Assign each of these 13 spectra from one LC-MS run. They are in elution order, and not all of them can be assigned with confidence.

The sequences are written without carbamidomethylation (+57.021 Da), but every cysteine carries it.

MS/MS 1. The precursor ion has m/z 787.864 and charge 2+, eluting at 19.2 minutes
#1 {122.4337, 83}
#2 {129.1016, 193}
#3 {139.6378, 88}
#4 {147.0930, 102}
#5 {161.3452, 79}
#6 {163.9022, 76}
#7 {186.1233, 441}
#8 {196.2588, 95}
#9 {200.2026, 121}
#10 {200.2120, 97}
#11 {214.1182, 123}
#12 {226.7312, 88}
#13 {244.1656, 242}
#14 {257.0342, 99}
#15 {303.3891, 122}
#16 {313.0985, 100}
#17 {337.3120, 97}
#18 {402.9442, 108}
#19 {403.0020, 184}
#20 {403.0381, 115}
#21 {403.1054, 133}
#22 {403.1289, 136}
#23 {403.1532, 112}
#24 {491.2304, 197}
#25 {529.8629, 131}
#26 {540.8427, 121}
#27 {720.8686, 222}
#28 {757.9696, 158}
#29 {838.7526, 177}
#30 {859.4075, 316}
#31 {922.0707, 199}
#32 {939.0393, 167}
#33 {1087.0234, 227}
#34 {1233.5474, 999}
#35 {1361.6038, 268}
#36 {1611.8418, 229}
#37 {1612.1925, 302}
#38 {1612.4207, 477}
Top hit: NVQASTDRPDCSPK
P(correct): 90%
Also possible: none close
Identified fragments: 244.1656 (y(2) +PK), 491.2304 (y(4) +CS), 859.4075 (y(7) +RPD), 1233.5474 (y(11)), 1361.6038 (y(12) +Q), 214.1182 (b(2) +NV), 129.1016 (y(1)-H2O), 186.1233 (a(2))

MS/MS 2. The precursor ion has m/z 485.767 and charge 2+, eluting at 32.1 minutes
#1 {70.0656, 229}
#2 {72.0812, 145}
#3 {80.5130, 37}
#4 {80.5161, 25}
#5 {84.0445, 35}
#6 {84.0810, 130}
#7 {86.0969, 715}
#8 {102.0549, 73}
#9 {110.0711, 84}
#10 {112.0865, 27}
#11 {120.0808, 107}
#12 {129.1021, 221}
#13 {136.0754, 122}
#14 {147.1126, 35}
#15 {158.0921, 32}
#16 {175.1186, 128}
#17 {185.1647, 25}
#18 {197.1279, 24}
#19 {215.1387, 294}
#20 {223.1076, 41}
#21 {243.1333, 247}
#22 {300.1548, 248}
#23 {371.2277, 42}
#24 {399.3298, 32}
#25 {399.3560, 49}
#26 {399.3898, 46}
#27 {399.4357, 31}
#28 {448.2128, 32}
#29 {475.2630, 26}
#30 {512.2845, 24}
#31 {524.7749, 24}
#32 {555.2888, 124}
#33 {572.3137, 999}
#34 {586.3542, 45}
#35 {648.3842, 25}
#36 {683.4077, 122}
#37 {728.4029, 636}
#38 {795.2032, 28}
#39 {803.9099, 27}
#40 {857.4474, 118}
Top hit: LEGVPSNVR
P(correct): 99%
Also possible: none close
Identified fragments: 175.1186 (y(1) +R), 475.2630 (y(4) +SNV), 572.3137 (y(5) +P), 728.4029 (y(7) +GV), 857.4474 (y(8) +E), 243.1333 (b(2) +LE), 300.1548 (b(3) +G), 158.0921 (y(1)-NH3), 555.2888 (y(5)-NH3), 215.1387 (a(2)), 197.1279 (int. VP), 70.0656 (imm(P)), 72.0812 (imm(V)), 84.0445 (imm(E-H2O)), 86.0969 (imm(L/I)), 102.0549 (imm(E)), 112.0865 (imm(R-NH3))

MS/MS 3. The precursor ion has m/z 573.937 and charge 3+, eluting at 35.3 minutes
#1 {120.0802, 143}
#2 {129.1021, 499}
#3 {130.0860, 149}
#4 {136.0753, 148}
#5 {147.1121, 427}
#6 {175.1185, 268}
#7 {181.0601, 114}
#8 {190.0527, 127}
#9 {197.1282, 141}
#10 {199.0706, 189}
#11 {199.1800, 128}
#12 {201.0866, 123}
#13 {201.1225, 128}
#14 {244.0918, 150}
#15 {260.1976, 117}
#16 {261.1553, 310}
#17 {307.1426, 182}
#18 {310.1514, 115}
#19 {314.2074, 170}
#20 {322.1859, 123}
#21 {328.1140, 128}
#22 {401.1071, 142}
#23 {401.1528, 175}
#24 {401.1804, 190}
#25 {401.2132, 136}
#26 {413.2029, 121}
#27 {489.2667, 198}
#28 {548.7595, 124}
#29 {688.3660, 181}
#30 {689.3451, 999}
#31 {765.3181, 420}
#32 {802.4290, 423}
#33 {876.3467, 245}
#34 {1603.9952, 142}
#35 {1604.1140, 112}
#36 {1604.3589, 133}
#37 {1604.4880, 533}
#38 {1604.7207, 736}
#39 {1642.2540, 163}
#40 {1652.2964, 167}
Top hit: GGEQITQLQNDTQCK
P(correct): 90%
Also possible: none close
Identified fragments: 147.1121 (y(1) +K), 307.1426 (y(2) +C), 765.3181 (y(6)), 244.0918 (b(3) +GGE), 129.1021 (y(1)-H2O), 130.0860 (y(1)-NH3), 876.3467 (y(7)-NH3)

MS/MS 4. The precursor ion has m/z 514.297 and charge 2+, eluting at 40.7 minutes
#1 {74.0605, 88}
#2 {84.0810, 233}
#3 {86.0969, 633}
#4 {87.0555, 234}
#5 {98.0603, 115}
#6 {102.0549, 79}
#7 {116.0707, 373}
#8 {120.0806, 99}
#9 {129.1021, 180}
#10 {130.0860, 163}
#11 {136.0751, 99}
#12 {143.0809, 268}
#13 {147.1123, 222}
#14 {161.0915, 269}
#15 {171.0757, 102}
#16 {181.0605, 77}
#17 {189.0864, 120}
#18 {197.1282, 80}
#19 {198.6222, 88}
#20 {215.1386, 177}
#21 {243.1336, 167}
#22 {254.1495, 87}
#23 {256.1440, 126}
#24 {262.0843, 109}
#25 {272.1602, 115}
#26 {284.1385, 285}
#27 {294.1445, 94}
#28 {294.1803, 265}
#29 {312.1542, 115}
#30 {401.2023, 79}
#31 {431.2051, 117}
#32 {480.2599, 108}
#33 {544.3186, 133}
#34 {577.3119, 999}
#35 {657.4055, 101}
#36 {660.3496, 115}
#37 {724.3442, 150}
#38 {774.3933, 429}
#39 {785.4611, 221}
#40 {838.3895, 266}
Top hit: LEQLNALAR
P(correct): 90%
Also possible: none close
Identified fragments: 544.3186 (y(5)), 657.4055 (y(6) +L), 785.4611 (y(7) +Q), 243.1336 (b(2) +LE), 215.1386 (a(2)), 86.0969 (imm(L/I)), 87.0555 (imm(N)), 102.0549 (imm(E))
Apparently also in the isolation window: STNM[+15.9949]PWFK, charge 2, m/z 513.74; its peaks: 147.1123 (y(1)), 189.0864 (b(2)), 294.1803 (y(2)), 480.2599 (y(3)), 577.3119 (y(4)), 724.3442 (y(5)), 838.3895 (y(6))

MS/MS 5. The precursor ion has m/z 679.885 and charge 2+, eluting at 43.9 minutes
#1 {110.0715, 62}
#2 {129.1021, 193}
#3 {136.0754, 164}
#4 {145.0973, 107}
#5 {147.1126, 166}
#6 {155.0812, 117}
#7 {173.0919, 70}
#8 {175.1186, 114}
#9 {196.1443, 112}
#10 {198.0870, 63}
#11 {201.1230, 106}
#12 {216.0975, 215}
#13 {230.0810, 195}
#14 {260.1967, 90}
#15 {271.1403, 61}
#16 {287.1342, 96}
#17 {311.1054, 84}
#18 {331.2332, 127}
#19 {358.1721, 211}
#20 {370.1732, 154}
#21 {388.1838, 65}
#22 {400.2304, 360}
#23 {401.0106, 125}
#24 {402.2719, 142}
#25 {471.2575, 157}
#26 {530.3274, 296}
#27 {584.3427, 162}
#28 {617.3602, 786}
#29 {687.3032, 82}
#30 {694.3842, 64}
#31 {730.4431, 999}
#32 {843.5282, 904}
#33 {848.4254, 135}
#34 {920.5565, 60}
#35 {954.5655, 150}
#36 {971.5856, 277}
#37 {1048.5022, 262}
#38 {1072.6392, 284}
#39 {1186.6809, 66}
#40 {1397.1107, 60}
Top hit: ATNTQLLSGAAAIK
P(correct): 99%
Also possible: none close
Identified fragments: 147.1126 (y(1) +K), 260.1967 (y(2) +I), 331.2332 (y(3) +A), 402.2719 (y(4) +A), 530.3274 (y(6) +GA), 617.3602 (y(7) +S), 730.4431 (y(8) +L), 843.5282 (y(9) +L), 971.5856 (y(10) +Q), 1072.6392 (y(11) +T), 1186.6809 (y(12) +N), 173.0919 (b(2) +AT), 287.1342 (b(3) +N), 388.1838 (b(4) +T), 129.1021 (y(1)-H2O), 954.5655 (y(10)-NH3), 155.0812 (b(2)-H2O), 370.1732 (b(4)-H2O), 145.0973 (a(2)), 198.0870 (int. TN-H2O), 201.1230 (int. LS), 216.0975 (int. TN), 271.1403 (int. GAAA)

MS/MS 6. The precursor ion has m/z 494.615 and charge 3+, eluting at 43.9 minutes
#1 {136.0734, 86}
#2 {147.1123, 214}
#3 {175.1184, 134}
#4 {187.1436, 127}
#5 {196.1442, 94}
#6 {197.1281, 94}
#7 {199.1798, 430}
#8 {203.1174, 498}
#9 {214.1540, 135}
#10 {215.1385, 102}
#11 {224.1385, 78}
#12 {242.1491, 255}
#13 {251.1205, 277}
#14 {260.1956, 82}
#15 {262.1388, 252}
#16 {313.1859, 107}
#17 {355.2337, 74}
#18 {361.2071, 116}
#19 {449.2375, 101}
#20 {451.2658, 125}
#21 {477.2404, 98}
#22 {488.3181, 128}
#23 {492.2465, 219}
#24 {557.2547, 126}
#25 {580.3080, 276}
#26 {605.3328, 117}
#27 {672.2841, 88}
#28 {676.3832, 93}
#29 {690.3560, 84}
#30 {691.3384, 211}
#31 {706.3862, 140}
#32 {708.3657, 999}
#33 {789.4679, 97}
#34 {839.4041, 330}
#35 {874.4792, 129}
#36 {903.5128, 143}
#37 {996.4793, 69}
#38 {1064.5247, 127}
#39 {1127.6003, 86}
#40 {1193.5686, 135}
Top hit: LIQSHNLSSELLK
P(correct): 99%
Also possible: none close
Identified fragments: 147.1123 (y(1) +K), 260.1956 (y(2) +L), 187.1436 (y(3)²⁺ +L), 676.3832 (y(6) +SSE), 789.4679 (y(7) +L), 903.5128 (y(8) +N), 1127.6003 (y(10) +SH), 355.2337 (b(3) +LIQ), 199.1798 (a(2))
Apparently also in the isolation window: IQIIPSKEDDKTIMVDK, charge 4, m/z 494.02; its peaks: 242.1491 (b(2)), 262.1388 (y(2)), 361.2071 (y(3)), 492.2465 (y(4)), 605.3328 (y(5)), 1064.5247 (y(9)), 1193.5686 (y(10))

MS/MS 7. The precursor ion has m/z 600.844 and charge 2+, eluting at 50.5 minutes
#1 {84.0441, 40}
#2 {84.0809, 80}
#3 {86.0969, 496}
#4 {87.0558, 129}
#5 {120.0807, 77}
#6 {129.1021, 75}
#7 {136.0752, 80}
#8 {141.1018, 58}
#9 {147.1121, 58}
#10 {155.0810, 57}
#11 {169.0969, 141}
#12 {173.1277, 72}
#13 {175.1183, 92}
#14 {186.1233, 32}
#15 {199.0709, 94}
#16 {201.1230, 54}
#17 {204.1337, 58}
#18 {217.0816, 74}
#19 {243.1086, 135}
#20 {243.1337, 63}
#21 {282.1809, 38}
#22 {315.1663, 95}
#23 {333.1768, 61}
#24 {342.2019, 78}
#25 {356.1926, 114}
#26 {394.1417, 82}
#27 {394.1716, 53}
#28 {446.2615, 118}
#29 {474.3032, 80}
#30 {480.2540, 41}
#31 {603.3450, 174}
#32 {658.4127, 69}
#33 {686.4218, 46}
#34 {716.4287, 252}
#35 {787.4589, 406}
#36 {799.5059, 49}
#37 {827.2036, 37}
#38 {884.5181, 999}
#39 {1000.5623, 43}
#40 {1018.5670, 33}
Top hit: LSNVELVIEGK
P(correct): 99%
Also possible: none close
Identified fragments: 147.1121 (y(1) +K), 204.1337 (y(2) +G), 333.1768 (y(3) +E), 446.2615 (y(4) +I), 658.4127 (y(6) +LV), 787.4589 (y(7) +E), 1000.5623 (y(9) +NV), 201.1230 (b(2) +LS), 315.1663 (b(3) +N), 129.1021 (y(1)-H2O), 186.1233 (y(2)-H2O), 173.1277 (a(2)), 342.2019 (int. VEL), 84.0441 (imm(E-H2O)), 84.0809 (imm(K-NH3)), 86.0969 (imm(L/I)), 87.0558 (imm(N))
Apparently also in the isolation window: ESVPAIEVISR, charge 2, m/z 600.33; its peaks: 175.1183 (y(1)), 217.0816 (b(2)), 474.3032 (y(4)), 603.3450 (y(5)), 716.4287 (y(6)), 884.5181 (y(8))

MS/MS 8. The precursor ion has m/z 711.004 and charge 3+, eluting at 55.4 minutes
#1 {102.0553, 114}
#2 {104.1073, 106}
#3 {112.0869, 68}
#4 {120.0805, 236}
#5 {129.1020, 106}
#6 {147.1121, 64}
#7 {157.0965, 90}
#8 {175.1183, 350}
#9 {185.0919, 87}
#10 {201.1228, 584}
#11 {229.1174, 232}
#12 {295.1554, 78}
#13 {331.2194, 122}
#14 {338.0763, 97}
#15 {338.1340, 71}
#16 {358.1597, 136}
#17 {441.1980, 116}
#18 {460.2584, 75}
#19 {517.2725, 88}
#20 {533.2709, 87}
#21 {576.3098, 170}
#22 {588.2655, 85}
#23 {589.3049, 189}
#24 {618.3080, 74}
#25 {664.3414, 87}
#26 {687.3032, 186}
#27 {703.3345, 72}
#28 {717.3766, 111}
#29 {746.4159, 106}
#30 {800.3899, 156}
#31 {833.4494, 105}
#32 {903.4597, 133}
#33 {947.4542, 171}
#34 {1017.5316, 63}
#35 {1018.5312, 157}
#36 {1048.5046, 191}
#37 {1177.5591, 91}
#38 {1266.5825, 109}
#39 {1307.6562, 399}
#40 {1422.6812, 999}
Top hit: SPPDLNFDNNPSSGISSNLR
P(correct): 90%
Also possible: none close
Identified fragments: 175.1183 (y(1) +R), 576.3098 (y(5)), 746.4159 (y(7) +GI), 833.4494 (y(8) +S), 1017.5316 (y(10) +PS), 185.0919 (b(2) +SP), 903.4597 (y(9)-NH3), 157.0965 (a(2)), 112.0869 (imm(R-NH3)), 120.0805 (imm(F))

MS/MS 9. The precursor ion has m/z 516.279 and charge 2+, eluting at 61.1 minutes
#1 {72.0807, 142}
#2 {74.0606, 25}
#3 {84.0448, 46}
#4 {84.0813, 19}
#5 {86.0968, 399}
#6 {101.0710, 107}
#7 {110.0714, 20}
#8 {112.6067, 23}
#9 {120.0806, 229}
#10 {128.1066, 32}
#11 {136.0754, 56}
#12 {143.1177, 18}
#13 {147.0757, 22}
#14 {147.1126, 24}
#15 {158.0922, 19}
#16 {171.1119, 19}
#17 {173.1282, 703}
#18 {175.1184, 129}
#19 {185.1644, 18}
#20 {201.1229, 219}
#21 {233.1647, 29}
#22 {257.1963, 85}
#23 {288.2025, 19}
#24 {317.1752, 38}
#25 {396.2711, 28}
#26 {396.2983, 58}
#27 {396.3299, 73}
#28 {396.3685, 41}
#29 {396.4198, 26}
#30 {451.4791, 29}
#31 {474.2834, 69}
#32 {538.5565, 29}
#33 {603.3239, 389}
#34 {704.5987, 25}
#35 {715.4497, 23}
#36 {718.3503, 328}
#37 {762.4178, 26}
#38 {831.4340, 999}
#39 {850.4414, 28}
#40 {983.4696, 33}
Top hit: TVLDEWIR
P(correct): 99%
Also possible: none close
Identified fragments: 175.1184 (y(1) +R), 288.2025 (y(2) +I), 474.2834 (y(3) +W), 603.3239 (y(4) +E), 718.3503 (y(5) +D), 831.4340 (y(6) +L), 201.1229 (b(2) +TV), 158.0922 (y(1)-NH3), 74.0606 (a(1)), 173.1282 (a(2)), 72.0807 (imm(V)), 84.0448 (imm(E-H2O)), 86.0968 (imm(L/I))

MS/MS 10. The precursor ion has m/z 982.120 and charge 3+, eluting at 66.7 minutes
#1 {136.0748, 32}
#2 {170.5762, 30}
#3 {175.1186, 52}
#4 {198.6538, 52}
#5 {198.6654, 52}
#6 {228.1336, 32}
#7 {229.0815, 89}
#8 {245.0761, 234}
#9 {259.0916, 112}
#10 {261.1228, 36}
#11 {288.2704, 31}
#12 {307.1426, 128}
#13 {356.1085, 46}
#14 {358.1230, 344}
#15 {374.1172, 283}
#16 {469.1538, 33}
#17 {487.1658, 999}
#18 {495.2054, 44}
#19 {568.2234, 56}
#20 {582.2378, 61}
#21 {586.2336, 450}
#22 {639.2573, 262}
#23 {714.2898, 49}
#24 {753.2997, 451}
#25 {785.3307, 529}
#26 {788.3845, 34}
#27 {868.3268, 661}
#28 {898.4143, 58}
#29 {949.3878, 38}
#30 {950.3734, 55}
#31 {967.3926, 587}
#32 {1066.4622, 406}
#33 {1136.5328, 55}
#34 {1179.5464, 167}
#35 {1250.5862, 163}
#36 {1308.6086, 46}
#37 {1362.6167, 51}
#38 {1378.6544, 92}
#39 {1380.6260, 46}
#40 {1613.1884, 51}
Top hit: AMACDLNVPYIETSAATGYQVNDAVDR
P(correct): 60%
Also possible: another sequence or form (40%)
Identified fragments: 175.1186 (y(1) +R), 788.3845 (y(7)), 1136.5328 (y(10) +GYQ), 1308.6086 (y(12) +AT), 1362.6167 (y(13)-NH3), 136.0748 (imm(Y))

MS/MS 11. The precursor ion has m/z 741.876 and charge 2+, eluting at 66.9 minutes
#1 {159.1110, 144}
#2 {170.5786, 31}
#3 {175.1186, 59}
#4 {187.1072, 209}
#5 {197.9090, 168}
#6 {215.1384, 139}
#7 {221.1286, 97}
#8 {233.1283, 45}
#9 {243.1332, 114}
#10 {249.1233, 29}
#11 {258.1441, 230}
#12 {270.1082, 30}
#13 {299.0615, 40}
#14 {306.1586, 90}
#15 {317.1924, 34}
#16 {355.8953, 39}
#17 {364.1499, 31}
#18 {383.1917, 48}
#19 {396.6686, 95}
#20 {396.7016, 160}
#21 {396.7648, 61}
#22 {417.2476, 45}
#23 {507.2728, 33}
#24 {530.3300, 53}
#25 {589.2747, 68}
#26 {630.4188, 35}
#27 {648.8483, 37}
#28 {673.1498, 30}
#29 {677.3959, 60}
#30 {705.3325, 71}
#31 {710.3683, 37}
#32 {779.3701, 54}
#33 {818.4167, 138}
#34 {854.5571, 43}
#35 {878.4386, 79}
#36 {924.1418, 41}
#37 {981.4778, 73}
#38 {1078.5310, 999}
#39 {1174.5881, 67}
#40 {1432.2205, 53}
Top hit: SVAFPYLCIDAAR
P(correct): 99%
Also possible: none close
Identified fragments: 175.1186 (y(1) +R), 317.1924 (y(3) +AA), 705.3325 (y(6) +CID), 818.4167 (y(7) +L), 981.4778 (y(8) +Y), 1078.5310 (y(9) +P), 187.1072 (b(2) +SV), 258.1441 (b(3) +A), 159.1110 (a(2))

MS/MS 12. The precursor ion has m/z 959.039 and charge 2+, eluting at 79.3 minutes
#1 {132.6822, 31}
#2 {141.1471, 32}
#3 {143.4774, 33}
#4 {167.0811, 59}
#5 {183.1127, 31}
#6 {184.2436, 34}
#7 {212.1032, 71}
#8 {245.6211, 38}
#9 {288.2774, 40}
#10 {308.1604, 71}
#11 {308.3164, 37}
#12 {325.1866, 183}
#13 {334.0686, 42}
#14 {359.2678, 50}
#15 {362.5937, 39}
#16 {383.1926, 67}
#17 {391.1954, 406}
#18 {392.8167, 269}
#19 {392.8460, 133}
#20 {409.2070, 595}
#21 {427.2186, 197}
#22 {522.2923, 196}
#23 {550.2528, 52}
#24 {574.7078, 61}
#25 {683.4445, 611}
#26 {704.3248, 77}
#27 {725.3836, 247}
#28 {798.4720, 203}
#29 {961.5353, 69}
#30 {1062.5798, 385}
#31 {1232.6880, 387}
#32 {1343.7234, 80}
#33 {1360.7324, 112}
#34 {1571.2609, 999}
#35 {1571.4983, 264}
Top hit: QITTIQGITYDPNIIVK
P(correct): 90%
Also possible: none close
Identified fragments: 359.2678 (y(3) +IVK), 683.4445 (y(6) +PNI), 798.4720 (y(7) +D), 961.5353 (y(8) +Y), 1062.5798 (y(9) +T), 1232.6880 (y(11) +GI), 1343.7234 (y(12)-NH3), 325.1866 (b(3)-H2O), 427.2186 (b(4)-NH3), 725.3836 (b(7)-NH3), 212.1032 (int. PN)

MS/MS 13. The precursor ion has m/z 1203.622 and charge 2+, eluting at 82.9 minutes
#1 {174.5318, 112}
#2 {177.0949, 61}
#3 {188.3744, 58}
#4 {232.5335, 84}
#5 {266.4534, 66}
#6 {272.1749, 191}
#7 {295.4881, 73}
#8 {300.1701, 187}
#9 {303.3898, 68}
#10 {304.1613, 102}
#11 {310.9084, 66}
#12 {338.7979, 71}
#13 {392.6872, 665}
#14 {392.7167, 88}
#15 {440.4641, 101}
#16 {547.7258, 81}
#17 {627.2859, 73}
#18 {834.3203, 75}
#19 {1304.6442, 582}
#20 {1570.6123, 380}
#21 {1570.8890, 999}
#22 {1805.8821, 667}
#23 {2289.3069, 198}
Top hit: WLVTTPGAYLPGVYEQIVDER
P(correct): 60%
Also possible: another sequence or form (40%)
Identified fragments: 304.1613 (y(2) +ER), 1304.6442 (y(11)), 1805.8821 (y(16)), 300.1701 (b(2) +WL), 272.1749 (a(2))

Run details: The sample material stems from Schistosoma mansoni. Reanalysis of shotgun proteomics data from dissected esophageal fragments of adult Schistosoma mansoni worms, aimed at characterising esophageal gland proteins (such as MEG proteins) as potential vaccine antigens. The original design compared esophageal fragments with the posterior male body as a reference proteome. The sample: material: esophageal fragment of adult worm; time: adult, 45 days after mouse infection. Proteins were cut into peptides with trypsin. Mass spectrometer: Q Exactive HF.